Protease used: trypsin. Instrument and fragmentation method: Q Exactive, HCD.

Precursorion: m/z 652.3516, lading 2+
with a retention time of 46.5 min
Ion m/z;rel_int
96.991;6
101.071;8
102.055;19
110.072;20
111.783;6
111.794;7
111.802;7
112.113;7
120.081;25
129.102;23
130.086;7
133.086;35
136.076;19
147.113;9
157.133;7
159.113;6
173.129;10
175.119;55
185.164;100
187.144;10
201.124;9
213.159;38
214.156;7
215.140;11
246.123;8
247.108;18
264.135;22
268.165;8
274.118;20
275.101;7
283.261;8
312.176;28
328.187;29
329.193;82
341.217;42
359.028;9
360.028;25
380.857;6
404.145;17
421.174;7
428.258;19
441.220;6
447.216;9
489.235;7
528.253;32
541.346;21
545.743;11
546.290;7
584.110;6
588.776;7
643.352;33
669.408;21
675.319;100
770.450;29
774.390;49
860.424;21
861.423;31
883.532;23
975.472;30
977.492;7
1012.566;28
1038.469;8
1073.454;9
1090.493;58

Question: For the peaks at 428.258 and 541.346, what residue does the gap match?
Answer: The gap is 113.088, which matches leucine or isoleucine (L/I), residue mass 113.084.

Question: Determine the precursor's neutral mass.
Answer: 1302.689 Da [(m/z − 1.00728) × 2].

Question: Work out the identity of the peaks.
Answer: 329.193 = y3 | 175.119 = y1 | 341.217 = int QLV | 643.352 = parent-H2O++ | 770.450 = y7 | 1012.566 = y9 | 883.532 = y8 | 264.135 = a2 | 669.408 = y6 | 541.346 = y5 | 274.118 = b2-H2O | 102.055 = E immonium | 136.076 = Y immonium | 428.258 = y4 | 404.145 = b3-NH3 | 101.071 = a1 | 275.101 = b2-NH3 | 421.174 = b3

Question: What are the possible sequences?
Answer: QYELTQLVPGR
Reliability: 99%

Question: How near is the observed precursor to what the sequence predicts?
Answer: Theoretical m/z 652.3539; mass error -3.5 ppm.

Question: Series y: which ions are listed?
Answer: y1, y3, y4, y5, y6, y7, y8 and y9.